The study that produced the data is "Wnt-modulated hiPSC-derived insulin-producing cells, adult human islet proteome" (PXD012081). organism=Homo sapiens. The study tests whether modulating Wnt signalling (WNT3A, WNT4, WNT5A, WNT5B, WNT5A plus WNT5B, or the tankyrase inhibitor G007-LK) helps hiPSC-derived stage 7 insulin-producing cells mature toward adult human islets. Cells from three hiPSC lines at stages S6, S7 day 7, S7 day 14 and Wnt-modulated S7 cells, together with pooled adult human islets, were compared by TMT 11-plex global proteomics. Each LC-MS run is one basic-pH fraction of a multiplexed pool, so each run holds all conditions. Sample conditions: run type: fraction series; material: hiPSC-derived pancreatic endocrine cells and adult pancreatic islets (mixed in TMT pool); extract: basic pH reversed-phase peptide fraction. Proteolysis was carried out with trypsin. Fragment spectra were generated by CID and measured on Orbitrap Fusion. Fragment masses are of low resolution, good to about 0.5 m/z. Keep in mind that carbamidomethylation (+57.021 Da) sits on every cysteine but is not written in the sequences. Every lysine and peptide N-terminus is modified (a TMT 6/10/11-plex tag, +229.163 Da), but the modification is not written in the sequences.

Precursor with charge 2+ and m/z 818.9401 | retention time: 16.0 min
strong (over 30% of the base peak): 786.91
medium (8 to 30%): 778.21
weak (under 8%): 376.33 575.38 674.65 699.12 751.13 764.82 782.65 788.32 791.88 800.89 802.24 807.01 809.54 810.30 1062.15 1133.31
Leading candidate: NM(+15.99)SQEQVAQK
Assignment confidence: very likely, 90%
Alternative assignments: none in contention
Modified residues: oxidation on M2; Calculated mass: 1635.8656 Da; Intensity explained: 2%; Bonds covered: 1 of 9; Species: Homo sapiens; Residues the ladder does not order: N1-V7, A8-K10
Assignments: 575.38 (y3)